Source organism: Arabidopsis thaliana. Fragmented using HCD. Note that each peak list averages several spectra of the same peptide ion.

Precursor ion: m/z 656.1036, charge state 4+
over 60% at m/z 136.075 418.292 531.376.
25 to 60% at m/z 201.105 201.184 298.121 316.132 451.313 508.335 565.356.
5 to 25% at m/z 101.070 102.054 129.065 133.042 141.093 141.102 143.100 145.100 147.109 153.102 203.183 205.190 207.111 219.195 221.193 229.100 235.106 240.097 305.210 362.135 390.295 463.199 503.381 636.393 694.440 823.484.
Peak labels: 451.31 = y(1); 508.34 = y(2); 565.36 = y(3); 636.39 = y(4); 418.29 = b(1); 531.38 = b(2); 694.44 = b(3); 823.48 = b(4); 390.30 = a(1); 503.38 = a(2); 129.07 = int AG; 201.11 = int PM-28; 207.11 = int SF-28; 229.10 = int PM; 235.11 = int SF; 298.12 = int PMS-18; 316.13 = int PMS; 463.20 = int PMSF; 101.07 = imm(Q); 102.05 = imm(E); 133.04 = imm(C(cam)); 136.08 = imm(Y); 305.21 = intact tag
Sequence: (+304.21)-LLYEC(+57.02)APMSFIVEQAGGK(+304.21) (0.90)
Theoretical neutral mass: 2620.3854 Da | Explained intensity: 77%